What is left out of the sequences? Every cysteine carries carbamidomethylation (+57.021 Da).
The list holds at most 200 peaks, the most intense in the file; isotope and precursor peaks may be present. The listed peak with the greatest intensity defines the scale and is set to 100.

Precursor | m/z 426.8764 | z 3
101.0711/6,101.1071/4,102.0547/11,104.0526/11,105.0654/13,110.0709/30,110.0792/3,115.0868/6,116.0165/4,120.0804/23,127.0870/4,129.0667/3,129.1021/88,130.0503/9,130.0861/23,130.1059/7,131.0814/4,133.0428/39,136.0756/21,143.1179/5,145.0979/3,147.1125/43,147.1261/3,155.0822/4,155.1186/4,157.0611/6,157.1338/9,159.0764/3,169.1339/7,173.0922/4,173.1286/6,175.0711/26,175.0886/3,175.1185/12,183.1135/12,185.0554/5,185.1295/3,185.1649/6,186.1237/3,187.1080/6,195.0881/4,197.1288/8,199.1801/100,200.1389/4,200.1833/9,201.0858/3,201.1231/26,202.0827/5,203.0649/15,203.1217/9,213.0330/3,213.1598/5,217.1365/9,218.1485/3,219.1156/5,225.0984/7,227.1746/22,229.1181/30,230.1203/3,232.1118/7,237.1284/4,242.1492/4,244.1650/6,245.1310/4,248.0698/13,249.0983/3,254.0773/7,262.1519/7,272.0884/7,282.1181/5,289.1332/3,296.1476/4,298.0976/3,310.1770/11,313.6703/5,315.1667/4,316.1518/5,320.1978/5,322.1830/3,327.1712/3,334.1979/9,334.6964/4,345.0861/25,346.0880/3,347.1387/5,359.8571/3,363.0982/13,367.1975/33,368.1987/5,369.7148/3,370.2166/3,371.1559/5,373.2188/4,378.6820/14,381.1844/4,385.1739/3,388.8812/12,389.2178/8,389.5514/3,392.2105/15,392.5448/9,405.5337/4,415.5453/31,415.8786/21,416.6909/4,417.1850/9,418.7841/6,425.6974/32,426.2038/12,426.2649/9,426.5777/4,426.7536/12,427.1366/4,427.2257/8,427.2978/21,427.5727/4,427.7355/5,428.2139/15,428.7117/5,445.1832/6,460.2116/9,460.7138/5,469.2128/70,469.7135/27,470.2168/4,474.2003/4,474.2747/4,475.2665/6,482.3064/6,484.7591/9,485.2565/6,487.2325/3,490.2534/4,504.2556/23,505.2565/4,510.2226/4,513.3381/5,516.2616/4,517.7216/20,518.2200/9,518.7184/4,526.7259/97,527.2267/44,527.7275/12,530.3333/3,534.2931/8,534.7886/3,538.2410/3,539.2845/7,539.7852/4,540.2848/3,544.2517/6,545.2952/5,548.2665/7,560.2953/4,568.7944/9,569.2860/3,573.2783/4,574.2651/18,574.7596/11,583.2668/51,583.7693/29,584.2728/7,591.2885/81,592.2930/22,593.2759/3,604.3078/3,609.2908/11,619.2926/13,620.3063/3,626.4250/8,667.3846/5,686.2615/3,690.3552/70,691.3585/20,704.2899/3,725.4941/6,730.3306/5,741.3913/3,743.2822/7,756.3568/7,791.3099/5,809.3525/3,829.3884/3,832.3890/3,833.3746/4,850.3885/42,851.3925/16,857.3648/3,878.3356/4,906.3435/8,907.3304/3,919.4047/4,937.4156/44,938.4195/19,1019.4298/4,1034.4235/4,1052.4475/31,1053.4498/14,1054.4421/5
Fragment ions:
147.1125 → y1
310.1770 → y2
367.1975 → y3
504.2556 → y4
591.2885 → y5
296.1476 → y5++
690.3552 → y6
850.3885 → y7
937.4156 → y8
469.2128 → y8++
1052.4475 → y9
526.7259 → y9++
583.2668 → y10++
227.1746 → b2
129.1021 → y1-H2O
130.0861 → y1-NH3
487.2325 → y4-NH3
573.2783 → y5-H2O
574.2651 → y5-NH3
416.6909 → y7-H2O++
417.1850 → y7-NH3++
919.4047 → y8-H2O
460.2116 → y8-H2O++
1034.4235 → y9-H2O
517.7216 → y9-H2O++
574.7596 → y10-NH3++
199.1801 → a2
175.0711 → internal-DS-CO
185.0554 → internal-DS-H2O
187.1080 → internal-VS
195.0881 → internal-HG
201.1231 → internal-LD-CO
203.0649 → internal-DS
225.0984 → internal-SH
229.1181 → internal-LD
248.0698 → internal-SC
282.1181 → internal-SHG
316.1518 → internal-LDS
345.0861 → internal-DSC-H2O
347.1387 → internal-SCV
363.0982 → internal-DSC
381.1844 → internal-VSHG
445.1832 → internal-SHGY
101.1071 → immonium K
110.0709 → immonium H
133.0428 → immonium C(cam)
136.0756 → immonium Y
130.1059 → y1-H2O iso1
200.1833 → a2 iso1
230.1203 → internal-LD iso1
346.0880 → internal-DSC-H2O iso1
368.1987 → y3 iso1
460.7138 → y8-H2O++ iso1
469.7135 → y8++ iso1
470.2168 → y8++ iso2
505.2565 → y4 iso1
518.2200 → y9-H2O++ iso1
518.7184 → y9-H2O++ iso2
527.2267 → y9++ iso1
527.7275 → y9++ iso2
583.7693 → y10++ iso1
584.2728 → y10++ iso2
592.2930 → y5 iso1
691.3585 → y6 iso1
851.3925 → y7 iso1
938.4195 → y8 iso1
1053.4498 → y9 iso1
Peptide candidates:
- ILDSCVSHGYK - 0.99
Mods: only the fixed ones
Theoretical neutral mass: 1277.6074 Da
Precursor error: -0.0 ppm
Backbone bonds with an ion: 10 of 10
From protein: Uncharacterized protein (DWW25_09770, A0A412VYB7)
Protein positions: 15-25
Stretches of unproven order: none

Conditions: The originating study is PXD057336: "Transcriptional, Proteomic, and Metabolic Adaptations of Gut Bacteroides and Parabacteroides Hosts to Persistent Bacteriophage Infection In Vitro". The digest was prepared with trypsin. How were the spectra acquired? On Orbitrap Exploris 480, using HCD.